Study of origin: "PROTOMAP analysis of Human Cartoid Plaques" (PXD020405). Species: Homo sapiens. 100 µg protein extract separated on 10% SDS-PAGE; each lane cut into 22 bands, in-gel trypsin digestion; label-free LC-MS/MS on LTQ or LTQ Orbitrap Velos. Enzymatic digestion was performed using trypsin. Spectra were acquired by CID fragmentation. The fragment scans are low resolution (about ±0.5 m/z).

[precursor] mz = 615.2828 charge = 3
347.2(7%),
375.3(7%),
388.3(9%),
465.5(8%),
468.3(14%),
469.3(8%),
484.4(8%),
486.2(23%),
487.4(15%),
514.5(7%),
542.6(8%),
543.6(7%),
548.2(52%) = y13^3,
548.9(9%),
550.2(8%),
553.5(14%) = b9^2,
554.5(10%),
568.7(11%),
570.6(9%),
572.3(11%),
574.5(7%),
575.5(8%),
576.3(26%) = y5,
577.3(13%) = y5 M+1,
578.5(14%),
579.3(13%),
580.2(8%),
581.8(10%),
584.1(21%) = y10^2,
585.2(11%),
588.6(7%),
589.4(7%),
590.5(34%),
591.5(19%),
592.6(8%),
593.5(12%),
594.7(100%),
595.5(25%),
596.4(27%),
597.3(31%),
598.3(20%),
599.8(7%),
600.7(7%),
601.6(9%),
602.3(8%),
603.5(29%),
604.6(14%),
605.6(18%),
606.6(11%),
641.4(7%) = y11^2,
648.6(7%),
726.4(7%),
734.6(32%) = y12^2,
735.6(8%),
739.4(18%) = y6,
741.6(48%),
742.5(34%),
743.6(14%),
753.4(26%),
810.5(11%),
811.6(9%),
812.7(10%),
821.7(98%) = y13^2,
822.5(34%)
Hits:
- TTC[Propionamide]WDGKLEYPTC[Carbamidomethyl]AK [90%]
Modifications: propionamide on C3 and carbamidomethylation on C13
Molecular formula: C80H122N20O26S2
Calculated monoisotopic mass: 1842.8281 Da
Precursor error: -0.8 ppm
Share of listed intensity explained: 25%
Cleavages seen: 6 of 14
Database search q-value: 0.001
Order not shown by the fragments: G6-E9, P11-K15